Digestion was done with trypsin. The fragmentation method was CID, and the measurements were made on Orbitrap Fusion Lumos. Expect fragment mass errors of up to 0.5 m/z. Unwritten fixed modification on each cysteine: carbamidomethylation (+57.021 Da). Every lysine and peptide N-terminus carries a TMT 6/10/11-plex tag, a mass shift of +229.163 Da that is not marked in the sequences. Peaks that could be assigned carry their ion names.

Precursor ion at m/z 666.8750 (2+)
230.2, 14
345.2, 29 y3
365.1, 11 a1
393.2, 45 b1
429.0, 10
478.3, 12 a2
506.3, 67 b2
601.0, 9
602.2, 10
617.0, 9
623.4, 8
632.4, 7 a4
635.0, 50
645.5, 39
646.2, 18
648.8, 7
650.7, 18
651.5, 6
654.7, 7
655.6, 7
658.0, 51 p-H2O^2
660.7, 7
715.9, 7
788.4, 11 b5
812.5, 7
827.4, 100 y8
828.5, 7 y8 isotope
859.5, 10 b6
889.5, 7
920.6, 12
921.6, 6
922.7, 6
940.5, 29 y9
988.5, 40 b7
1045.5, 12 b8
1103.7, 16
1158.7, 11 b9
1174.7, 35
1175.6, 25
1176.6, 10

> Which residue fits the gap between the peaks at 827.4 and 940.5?
Delta = 113.1; match: leucine or isoleucine (L/I) (residue mass 113.1).

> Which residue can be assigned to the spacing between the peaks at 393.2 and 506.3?
The separation is 113.1, consistent with leucine or isoleucine (L/I) at residue mass 113.1.

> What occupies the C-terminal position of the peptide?
Arginine, i.e. R.

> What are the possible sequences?
YLPGQAEGIR (99%)

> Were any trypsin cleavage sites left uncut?
None.

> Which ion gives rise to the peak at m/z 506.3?
m/z 506.3 corresponds to b2, i.e. the first 2 residues (YL), charge 1+.